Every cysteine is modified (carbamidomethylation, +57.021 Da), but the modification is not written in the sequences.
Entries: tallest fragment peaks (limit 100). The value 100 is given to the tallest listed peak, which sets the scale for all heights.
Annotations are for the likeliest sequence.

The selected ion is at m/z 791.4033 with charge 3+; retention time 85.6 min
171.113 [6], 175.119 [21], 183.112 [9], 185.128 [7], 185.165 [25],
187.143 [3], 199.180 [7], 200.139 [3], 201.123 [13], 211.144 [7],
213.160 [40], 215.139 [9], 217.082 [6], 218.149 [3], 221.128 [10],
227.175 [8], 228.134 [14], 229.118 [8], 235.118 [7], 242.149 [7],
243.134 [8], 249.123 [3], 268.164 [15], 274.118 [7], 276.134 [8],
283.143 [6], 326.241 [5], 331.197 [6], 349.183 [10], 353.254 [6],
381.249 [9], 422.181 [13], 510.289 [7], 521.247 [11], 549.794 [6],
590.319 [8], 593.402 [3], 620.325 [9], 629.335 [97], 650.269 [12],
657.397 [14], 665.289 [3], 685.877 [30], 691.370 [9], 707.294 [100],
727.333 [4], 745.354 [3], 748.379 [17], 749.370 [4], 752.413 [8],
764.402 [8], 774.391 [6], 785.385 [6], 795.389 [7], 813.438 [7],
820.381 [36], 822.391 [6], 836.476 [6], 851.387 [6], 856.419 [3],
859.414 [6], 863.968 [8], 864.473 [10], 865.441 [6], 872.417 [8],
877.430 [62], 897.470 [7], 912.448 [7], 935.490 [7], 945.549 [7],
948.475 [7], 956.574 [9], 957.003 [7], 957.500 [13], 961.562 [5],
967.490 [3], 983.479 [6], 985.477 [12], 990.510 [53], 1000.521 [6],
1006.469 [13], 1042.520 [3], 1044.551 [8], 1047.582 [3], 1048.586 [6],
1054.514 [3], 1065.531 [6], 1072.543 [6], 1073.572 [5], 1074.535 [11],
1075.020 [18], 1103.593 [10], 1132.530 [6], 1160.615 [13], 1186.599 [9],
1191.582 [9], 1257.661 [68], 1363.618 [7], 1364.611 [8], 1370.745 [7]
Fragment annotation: [(657.397, "y6"), (935.490, "y8 +FM"), (1072.543, "y9 +H"), (813.438, "y14^2"), (863.968, "y15^2 +T"), (957.003, "y16^2 +W"), (1000.521, "y17^2 +S"), (1186.599, "b11"), (948.475, "y16-NH3^2"), (785.385, "p-H2O^3"), (864.473, "y15^2+i"), (957.500, "y16^2+i")]
Rank 1: GVESSWTVNLINHFMPVNLSK, 90%
Modifications: none; Elemental formula: C107H166N28O31S; Theoretical neutral mass: 2371.1995 Da; Precursor error: -4.8 ppm; Cleavages seen: 8 of 20; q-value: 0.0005; Protein's organism: Nasonia vitripennis; Order taken from the database: G1-S4, V8-I11, F14-M15, P16-K21
Looks chimeric with: LVLPGILEQVVSCR (2+, m/z 791.95): y1 175.119, b2 213.160, b3 326.241, y3 422.181, y4 521.247, b6 593.402, y11 1257.661, y12 1370.745

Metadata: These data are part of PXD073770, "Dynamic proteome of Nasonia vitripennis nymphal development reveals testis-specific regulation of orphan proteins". The sample comes from Nasonia vitripennis. The sample was digested using trypsin. Source instrument: Q Exactive HF.